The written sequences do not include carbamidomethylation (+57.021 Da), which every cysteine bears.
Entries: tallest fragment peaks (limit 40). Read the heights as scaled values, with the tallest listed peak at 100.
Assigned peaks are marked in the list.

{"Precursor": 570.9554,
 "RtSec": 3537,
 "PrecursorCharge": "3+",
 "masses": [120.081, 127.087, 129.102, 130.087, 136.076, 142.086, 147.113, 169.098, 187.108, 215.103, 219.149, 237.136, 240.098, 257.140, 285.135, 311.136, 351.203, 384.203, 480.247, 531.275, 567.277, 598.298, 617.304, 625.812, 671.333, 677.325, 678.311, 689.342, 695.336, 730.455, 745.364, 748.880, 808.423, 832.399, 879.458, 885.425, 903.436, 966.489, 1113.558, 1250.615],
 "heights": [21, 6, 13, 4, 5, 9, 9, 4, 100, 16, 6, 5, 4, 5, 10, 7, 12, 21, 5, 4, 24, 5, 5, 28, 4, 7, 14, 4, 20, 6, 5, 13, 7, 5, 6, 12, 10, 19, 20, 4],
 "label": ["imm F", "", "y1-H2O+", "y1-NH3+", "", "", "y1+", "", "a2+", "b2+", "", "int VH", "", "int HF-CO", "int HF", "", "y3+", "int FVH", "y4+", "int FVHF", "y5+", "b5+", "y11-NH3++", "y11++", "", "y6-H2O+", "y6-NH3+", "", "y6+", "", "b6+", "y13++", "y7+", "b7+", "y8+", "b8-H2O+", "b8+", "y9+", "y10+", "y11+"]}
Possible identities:
* DVFVHFSAIQSEGFK (99%)
Modifications: none | Chemical formula: C80H115N19O23 | Calculated monoisotopic mass: 1709.8413 Da | Precursor mass error: +1.8 ppm | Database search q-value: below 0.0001 | From protein: Cold shock protein (cspC, Q7N3D4) | Residues: 28-42 | Organism: Photorhabdus laumondii | Precursor neutral mass: 1709.844 Da | Order not shown by the fragments: D1-V2, F3-V4, G13-F14

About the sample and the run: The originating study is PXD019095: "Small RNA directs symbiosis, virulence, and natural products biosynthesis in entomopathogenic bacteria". Sample: Photorhabdus laumondii. Proteolysis: trypsin. Data were collected on Q Exactive.